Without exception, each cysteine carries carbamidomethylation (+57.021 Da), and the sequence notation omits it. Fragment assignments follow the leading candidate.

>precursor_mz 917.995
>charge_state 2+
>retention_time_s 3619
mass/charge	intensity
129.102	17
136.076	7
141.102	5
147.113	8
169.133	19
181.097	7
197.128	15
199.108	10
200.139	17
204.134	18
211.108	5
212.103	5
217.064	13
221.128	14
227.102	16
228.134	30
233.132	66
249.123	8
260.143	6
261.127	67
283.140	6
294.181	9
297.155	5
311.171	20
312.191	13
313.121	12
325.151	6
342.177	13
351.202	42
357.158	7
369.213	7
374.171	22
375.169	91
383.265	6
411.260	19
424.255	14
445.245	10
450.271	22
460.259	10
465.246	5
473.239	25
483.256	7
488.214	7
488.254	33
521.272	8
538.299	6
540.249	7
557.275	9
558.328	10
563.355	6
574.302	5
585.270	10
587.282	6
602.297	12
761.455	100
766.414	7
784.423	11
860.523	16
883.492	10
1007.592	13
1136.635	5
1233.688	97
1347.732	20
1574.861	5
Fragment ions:
129.102  y1-H2O+
147.113  y1+
181.097  int(PT-H2O)
197.128  b2-CH4SO+
199.108  int(PT)
200.139  int(IN-CO)
204.134  y2+
212.103  int(NP)
227.102  int(PE)
228.134  int(IN)
233.132  a2+
261.127  b2+
294.181  int(PTI-H2O)
311.171  b3-CH4SO+
312.191  int(PTI)
342.177  int(NLN)
351.202  y3+
357.158  b3-H2O+
374.171  int(PEF)
375.169  b3+
411.260  int(VPTI)
424.255  b4-CH4SO+
445.245  int(FVPT)
450.271  y4+
460.259  a4+
473.239  int(PEFV)
488.214  int(NPEF)
488.254  b4+
538.299  b5-CH4SO+
558.328  int(PTIVF)
563.355  y5+
574.302  a5+
585.270  b5-NH3+
602.297  b5+
761.455  y7+
860.523  y8+
1007.592  y9+
1136.635  y10+
1233.688  y11+
1347.732  y12+
1574.861  y14+
Suggested sequence: M[Oxidation]INLNPEFVPTIVFGK
Conf.: very high, 99%
Could also be: none in contention
Elemental formula: C86H135N19O23S; Matched intensity: 83%; Source protein: 4Fe-4S ferredoxin-type domain-containing protein (Cthe_1172, A3DEM5); Residues whose order the peaks leave open: M1-I2, P10-T11

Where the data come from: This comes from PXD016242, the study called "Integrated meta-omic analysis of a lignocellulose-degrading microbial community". Sample details: organism: SEM1b microbial consortium (Ruminiclostridium thermocellum, Coprothermobacter proteolyticus, Methanothermobacter thermautotrophicus and others); material: cells from culture; medium: spruce cellulose medium; time: 23 h. Proteolysis: trypsin. Fragmentation by HCD; spectra measured on Q Exactive.